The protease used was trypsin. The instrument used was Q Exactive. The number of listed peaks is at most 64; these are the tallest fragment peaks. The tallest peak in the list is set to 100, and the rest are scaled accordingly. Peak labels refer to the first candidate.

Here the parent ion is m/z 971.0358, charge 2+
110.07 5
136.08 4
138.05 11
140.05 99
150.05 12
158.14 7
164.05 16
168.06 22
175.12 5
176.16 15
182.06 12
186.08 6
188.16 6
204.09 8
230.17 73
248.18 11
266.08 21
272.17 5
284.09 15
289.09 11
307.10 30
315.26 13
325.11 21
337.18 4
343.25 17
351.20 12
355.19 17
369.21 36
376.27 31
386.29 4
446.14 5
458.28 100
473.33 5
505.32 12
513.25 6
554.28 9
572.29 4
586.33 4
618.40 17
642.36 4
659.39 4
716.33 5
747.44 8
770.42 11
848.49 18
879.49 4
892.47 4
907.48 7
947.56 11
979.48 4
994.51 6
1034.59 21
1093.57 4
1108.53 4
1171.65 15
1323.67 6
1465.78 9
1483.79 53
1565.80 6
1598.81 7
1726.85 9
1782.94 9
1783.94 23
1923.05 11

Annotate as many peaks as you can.
y1 +K(tmt) 376.27 | y2 +E 505.32 | y3 +L 618.40 | y4 +E 747.44 | y5 +T 848.49 | y6 +V 947.56 | y7 +S 1034.59 | y8 +H 1171.65 | y8^2 586.33 | y11 +PSQ 1483.79 | y12 +D 1598.81 | b1 +(tmt)-I 343.25 | b2 +D 458.28 | b4 +PS 642.36 | b5 +Q 770.42 | b6 +H 907.48 | b7 +S 994.51 | b8 +V 1093.57 | b10 +TE 1323.67 | b12 +LE 1565.80 | y11-H2O 1465.78 | a1 315.26 | a6 879.49 | immonium H 110.07 | whole tag 230.17

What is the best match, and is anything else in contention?
(tmt)-IDPSQHSVTELEK(tmt)
Conf.: 0.99

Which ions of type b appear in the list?
b1, b2, b4, b5, b6, b7, b8, b10 and b12.